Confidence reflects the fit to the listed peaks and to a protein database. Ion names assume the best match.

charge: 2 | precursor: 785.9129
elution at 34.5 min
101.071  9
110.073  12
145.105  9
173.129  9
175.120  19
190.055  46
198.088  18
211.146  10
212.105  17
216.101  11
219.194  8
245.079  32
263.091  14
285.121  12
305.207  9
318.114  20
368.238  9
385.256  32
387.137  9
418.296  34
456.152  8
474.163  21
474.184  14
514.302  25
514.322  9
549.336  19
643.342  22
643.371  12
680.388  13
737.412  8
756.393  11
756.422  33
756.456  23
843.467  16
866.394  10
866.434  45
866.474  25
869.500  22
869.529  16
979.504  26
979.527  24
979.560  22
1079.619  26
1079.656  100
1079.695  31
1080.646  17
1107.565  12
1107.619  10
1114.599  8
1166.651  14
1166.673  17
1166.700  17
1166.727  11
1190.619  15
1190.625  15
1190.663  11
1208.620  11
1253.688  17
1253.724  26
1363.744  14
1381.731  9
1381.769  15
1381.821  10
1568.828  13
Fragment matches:
  1079.656 y9
  190.055 b1
  756.422 y6
  385.256 y3
  1253.724 y11
  514.302 y4
  643.342 y5
  869.500 y7
  474.163 b4-18
  318.114 b2
  175.120 y1
  1166.673 y10
  1381.769 y12
  1363.744 y12-18
  101.071 immonium Q
  387.137 b3-18
Ranking: {"[Acetyl]-M[Oxidation]QSSPLLLEEPIR": 0.99}
Modifications: acetylation on the N-terminus and oxidation on M1
Chemical formula: C68H115N17O23S
Error: +2.5 ppm
Share of listed intensity explained: 36%
Protein match: Pyruvate kinase (Ahy_B02g059973, A0A445AHK9)
Species: Arachis hypogaea
Residues whose order the peaks leave open: P5-L6, P11-I12

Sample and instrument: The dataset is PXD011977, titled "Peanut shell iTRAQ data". The specimen is from Arachis hypogaea. Proteins were proteolysed with trypsin. What were the spectra measured on? TripleTOF 5600.